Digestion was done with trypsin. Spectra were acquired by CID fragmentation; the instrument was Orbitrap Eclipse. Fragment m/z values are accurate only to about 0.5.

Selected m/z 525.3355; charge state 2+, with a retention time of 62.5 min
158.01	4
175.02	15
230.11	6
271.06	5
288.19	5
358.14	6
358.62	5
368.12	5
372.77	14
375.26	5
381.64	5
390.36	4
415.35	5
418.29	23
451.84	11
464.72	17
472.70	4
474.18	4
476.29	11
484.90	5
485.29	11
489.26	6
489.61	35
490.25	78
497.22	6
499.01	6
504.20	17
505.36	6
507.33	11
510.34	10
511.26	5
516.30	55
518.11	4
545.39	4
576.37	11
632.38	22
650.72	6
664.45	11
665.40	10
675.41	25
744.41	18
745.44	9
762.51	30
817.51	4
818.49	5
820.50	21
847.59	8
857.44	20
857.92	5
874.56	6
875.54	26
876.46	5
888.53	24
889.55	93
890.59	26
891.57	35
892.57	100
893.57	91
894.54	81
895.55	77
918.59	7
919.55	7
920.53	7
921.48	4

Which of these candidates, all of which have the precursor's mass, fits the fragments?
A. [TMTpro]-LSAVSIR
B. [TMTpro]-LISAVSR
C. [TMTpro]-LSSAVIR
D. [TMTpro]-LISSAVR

A fits best.

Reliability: near certain
Ions assigned: {"y1-NH3": 158.01, "y1": 175.02, "y2": 288.19, "y3-NH3": 358.14, "y3": 375.26, "a1": 390.36, "b1": 418.29, "b2": 505.36, "precursor-H2O 2+": 516.30, "y5": 545.39, "b3": 576.37, "y6": 632.38, "b4": 675.41, "b5-H2O": 744.41, "b5-H2O 13C": 745.44, "b5": 762.51, "a6": 847.59, "b6-H2O": 857.44, "b6": 875.54, "b6 13C": 876.46}